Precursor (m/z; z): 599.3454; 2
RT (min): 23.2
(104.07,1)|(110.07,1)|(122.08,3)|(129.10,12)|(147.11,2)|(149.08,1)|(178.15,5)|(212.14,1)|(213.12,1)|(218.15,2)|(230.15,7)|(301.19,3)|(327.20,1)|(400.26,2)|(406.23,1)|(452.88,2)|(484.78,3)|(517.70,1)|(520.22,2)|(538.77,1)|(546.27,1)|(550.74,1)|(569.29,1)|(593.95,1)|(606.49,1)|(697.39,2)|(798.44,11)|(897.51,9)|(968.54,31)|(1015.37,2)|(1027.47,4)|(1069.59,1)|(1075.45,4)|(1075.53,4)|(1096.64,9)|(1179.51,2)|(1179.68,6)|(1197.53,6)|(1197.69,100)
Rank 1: TKAVTKYTSAK
Conf.: 0.99
Modified residues: none
Ions assigned: 147.11 y1; 218.15 y2; 406.23 y4; 569.29 y5; 697.39 y6; 798.44 y7; 897.51 y8; 968.54 y9; 484.78 y9 2+; 1096.64 y10; 230.15 b2; 301.19 b3; 400.26 b4; 129.10 y1-H2O; 212.14 b2-H2O; 213.12 b2-NH3; 1197.69 precursor

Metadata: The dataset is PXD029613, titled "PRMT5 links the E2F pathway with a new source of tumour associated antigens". Species of origin: Homo sapiens. Sample conditions: strain: HCT116; material: colon cancer cells. Digestion enzyme: none used. The instrument used was Orbitrap Fusion Lumos.